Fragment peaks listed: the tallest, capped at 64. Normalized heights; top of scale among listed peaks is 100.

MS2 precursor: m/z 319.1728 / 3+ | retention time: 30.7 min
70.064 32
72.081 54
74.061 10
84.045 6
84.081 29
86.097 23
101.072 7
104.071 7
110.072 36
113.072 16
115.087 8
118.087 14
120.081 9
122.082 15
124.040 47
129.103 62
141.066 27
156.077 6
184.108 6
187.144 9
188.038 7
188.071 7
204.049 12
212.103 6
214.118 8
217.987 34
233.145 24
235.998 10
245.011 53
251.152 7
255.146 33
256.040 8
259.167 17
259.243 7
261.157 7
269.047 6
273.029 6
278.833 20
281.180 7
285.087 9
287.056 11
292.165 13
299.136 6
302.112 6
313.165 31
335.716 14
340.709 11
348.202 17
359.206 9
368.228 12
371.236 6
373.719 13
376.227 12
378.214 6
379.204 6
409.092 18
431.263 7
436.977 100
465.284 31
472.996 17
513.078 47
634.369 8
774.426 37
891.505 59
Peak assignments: 70.064 -> imm P; 72.081 -> imm V; 84.081 -> imm K-NH3; 86.097 -> imm L/I; 110.072 -> imm H; 118.087 -> y1; 141.066 -> b2-CH4SO; 212.103 -> b3-CH4SO; 233.145 -> y4^2; 251.152 -> y7^3; 255.146 -> y2; 299.136 -> b4-CH4SO; 340.709 -> y6^2; 348.202 -> internal-PLH; 368.228 -> y3; 376.227 -> y7^2; 465.284 -> y4; 774.426 -> b8-CH4SO
Proposed peptide: GM[Oxidation]ASKPLHV (confidence 99%)
Modifications: oxidation on M2; Molecular formula: C41H70N12O12S; Precursor error: +0.9 ppm; Matched intensity: 34%; Backbone bonds with an ion: 6 of 8; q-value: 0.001; Source protein: NGFI-A-binding protein 1 (NAB1, Q13506); Protein positions: 57-65; Organism: Homo sapiens; Neutral mass: 954.497 Da

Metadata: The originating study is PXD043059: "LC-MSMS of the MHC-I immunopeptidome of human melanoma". The origin of the sample is Homo sapiens. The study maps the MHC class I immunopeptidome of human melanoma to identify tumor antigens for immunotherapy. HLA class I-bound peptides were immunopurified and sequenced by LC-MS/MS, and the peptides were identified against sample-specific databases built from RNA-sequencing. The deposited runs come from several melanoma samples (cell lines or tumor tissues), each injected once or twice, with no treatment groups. Sample conditions: extract: MHC class I immunoprecipitated peptides. Take into account that no protease digestion was applied to these peptides. Run on orbitrap.